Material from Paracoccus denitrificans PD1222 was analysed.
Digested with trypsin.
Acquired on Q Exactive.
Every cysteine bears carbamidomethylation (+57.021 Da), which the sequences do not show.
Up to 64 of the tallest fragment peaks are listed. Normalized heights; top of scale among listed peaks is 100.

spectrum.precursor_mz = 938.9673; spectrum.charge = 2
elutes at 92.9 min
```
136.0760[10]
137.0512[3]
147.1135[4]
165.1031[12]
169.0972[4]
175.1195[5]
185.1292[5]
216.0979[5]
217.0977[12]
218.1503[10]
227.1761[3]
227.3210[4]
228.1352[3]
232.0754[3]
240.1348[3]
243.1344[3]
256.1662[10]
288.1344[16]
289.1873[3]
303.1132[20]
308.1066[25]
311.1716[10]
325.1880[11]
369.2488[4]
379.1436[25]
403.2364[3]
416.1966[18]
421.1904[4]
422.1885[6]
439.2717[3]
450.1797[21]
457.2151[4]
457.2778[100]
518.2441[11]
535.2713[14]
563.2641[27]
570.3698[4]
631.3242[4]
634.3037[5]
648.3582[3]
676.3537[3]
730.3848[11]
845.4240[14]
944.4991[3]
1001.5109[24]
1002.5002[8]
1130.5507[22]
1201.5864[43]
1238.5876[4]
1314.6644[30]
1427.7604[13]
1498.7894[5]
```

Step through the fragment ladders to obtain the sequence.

For the precursor at m/z 938.9673 in charge state 2+, the neutral mass is 1875.920 Da.

Reading the y ions from the C-terminus, with water plus a proton (19.018) as the start:
y1 147.1135: +128.0957 = K
y2 218.1503: +71.0368 = A
y3 289.1873: +71.0370 = A
y5 457.2778: +168.0905 = maybe A + P; order not shown
y6 570.3698: +113.0920 = L/I
y7 730.3848: +160.0150 = C(+57.02)
y8 845.4240: +115.0392 = D
y9 944.4991: +99.0751 = V
y10 1001.5109: +57.0118 = G
y11 1130.5507: +129.0398 = E
y12 1201.5864: +71.0357 = A
y13 1314.6644: +113.0780 = L/I
y14 1427.7604: +113.0960 = L/I
y15 1498.7894: +71.0290 = A
Last y ion to MH+: 378.14 = a gap (residues unknown)

In the b series, reading runs from the N-terminus and begins at a proton (1.007):
b2 308.1066: +307.0993 = maybe C(+57.02) + F; order not shown
b3 379.1436: +71.0370 = A
b4 450.1797: +71.0361 = A
b5 563.2641: +113.0844 = L/I
b6 676.3537: +113.0896 = L/I

Result: [307.0993]AALLAEGVDCL[168.0905]AAK, incomplete where a mass is shown. I and L are not distinguished.

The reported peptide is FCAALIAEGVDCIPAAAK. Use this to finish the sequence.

FC[+57.0215] accounts for the 307.0993 gap (calc. 307.099).
PA accounts for the 168.0905 gap (calc. 168.090).
Total: 1875.922 Da calculated, 1875.920 Da from the precursor.

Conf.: 0.99
Peaks accounted for: y1 (147.1135) | int. PA (169.0972) | int. AL (185.1292) | y2 (218.1503) | int. LI (227.1761) | int. CA (232.0754) | int. PAA (240.1348) | int. AAL (256.1662) | y3 (289.1873) | int. CAA (303.1132) | b2 (308.1066) | int. PAAA (311.1716) | int. AALI (369.2488) | b3 (379.1436) | int. CAAL (416.1966) | a4 (422.1885) | b4 (450.1797) | y5 (457.2778) | a5 (535.2713) | b5 (563.2641) | y6 (570.3698) | a6 (648.3582) | b6 (676.3537) | y7 (730.3848) | y8 (845.4240) | y9 (944.4991) | y10 (1001.5109) | y11 (1130.5507) | y12 (1201.5864) | y13 (1314.6644) | y14 (1427.7604) | y15 (1498.7894)